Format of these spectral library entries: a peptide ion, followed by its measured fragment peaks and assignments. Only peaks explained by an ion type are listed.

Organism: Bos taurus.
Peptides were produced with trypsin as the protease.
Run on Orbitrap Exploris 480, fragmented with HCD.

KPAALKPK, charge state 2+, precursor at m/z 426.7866
129.102	999	y1-18
130.086	113	y1-17
147.113	156	y1
226.155	125	b2
240.134	215	int. PAA
244.165	208	y2
353.218	211	int. PAAL
353.734	57	b7^2
362.739	201	y7^2
372.260	52	y3
417.781	78	p-18^2
418.275	56	p-17^2
481.313	196	b5
556.382	95	y5
609.407	70	b6
627.419	183	y6
724.471	414	y7
Reliability: very strong, 99%

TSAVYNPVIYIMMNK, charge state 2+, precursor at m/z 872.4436
129.103	76	y1-18
136.076	210	imm. Y
147.113	42	y1
159.077	43	int. SA
161.092	61	a2
169.134	67	int. PV-28
171.076	449	b2-18
189.087	125	b2
197.129	130	int. PV
242.114	999	b3-18
244.129	45	y2-17
258.145	75	int. SAV
260.124	618	b3
261.156	146	y2
277.155	72	int. IY
278.113	104	int. YN
310.212	140	int. PVI
311.172	82	int. NPV
331.198	181	a4
341.180	36	b4-18
359.193	202	b4
375.169	35	y3-17
377.181	55	int. VYN
392.196	89	y3
408.195	65	int. YIM
424.256	54	int. NPVI
473.275	199	int. PVIY
474.235	72	int. VYNP
494.261	42	a5
504.245	55	b5-18
522.255	63	b5
523.237	292	y4
554.799	77	y9^2
586.360	193	int. PVIYI
636.322	213	y5
717.401	129	int. PVIYIM
799.385	316	y6
912.468	222	y7
1011.539	63	y8
1091.572	51	y9-17
1108.590	736	y9
1205.606	36	y10-17
1222.630	179	y10
1385.697	222	y11
Reliability: very strong, 99%